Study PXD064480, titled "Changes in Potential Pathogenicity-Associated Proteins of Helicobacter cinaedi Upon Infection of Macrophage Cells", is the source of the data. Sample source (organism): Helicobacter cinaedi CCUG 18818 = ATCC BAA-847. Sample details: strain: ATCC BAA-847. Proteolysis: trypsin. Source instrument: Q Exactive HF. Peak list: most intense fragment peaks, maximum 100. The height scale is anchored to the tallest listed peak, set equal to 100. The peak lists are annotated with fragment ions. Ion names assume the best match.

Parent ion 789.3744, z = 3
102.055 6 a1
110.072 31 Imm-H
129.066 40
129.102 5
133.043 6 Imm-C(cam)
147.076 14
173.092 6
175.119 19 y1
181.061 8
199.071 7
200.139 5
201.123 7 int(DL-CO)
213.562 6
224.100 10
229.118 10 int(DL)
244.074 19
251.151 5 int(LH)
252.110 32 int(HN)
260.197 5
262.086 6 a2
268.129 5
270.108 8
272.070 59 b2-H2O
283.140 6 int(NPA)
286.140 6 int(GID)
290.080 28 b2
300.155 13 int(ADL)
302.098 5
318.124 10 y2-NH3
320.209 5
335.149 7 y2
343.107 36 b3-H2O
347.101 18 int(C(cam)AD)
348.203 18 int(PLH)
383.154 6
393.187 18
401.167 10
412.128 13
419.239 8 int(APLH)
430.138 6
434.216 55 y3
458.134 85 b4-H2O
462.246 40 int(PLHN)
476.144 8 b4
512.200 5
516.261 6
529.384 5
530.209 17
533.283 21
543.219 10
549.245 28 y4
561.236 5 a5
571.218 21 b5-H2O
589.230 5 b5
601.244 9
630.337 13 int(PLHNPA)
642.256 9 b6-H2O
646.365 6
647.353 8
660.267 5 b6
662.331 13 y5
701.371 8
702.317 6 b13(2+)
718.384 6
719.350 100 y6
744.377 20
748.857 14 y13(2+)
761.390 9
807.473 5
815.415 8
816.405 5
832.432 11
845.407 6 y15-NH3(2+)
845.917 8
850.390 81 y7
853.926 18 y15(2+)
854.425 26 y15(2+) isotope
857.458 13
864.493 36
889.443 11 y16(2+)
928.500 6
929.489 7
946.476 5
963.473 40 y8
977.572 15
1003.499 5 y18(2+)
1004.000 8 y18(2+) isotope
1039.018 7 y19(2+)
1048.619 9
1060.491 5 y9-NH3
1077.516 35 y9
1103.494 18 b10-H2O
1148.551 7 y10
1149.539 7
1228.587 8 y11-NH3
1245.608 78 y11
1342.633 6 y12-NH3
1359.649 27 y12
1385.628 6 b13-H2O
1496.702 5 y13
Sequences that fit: {"EC(cam)ADLAPLHNPANLMGIDVC(cam)R": "99%"}
Modified residues: carbamidomethylation on C2 and carbamidomethylation on C20; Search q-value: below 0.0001; From protein: Acetate kinase (ackA, A0AAI8MPH9); Protein's organism: Helicobacter cinaedi